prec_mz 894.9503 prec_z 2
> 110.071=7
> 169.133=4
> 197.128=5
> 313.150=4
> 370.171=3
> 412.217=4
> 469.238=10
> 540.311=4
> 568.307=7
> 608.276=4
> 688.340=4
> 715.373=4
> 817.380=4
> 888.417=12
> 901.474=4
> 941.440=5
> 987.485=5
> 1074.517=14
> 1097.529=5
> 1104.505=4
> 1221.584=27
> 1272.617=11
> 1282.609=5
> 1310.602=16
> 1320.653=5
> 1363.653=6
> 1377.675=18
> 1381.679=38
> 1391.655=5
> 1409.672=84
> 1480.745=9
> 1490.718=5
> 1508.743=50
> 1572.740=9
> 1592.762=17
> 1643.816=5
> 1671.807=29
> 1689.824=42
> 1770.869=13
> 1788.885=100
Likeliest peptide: VPSQGVFSVAENGHVYV
Match confidence: 99%
Other possibilities: nothing close
PTMs: none
Calculated monoisotopic mass: 1787.8842 Da
Mass error: +1.0 ppm
Bonds covered: 14 of 16
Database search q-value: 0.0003
Protein: Transforming growth factor beta receptor type 3 (TGFBR3, A0A3Q1M0W4)
Species: Bos taurus
Neutral mass: 1787.886 Da
Ions assigned:
- y6, 688.340
- y7, 817.380
- y8, 888.417
- y9, 987.485
- y10, 1074.517
- y11, 1221.584
- y12, 1320.653
- y13, 1377.675
- y15, 1592.762
- y16, 1689.824
- b2, 197.128
- b4, 412.217
- b5, 469.238
- b6, 568.307
- b7, 715.373
- b9, 901.474
- b13, 1272.617
- b14, 1409.672
- b15, 1508.743
- b16, 1671.807
- b14-H2O, 1391.655
- a2, 169.133
- a6, 540.311
- a14, 1381.679
- a15, 1480.745
- a16, 1643.816
- p, 1788.885
- internal PSQ, 313.150
- internal PSQG, 370.171
- imm. H, 110.071

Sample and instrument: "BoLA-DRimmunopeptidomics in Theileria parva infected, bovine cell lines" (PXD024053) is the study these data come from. The sample was prepared from Bos taurus. Cell lysis, BoLA-I depletion then BoLA-DR immunoaffinity capture (ILA-21), acid elution, RP-HPLC fractionation with odd/even pooling; nanoLC-MS/MS on PepMap C18, HCD top20 on Orbitrap Fusion Lumos or Q Exactive HF-X. The samples were not digested with a protease.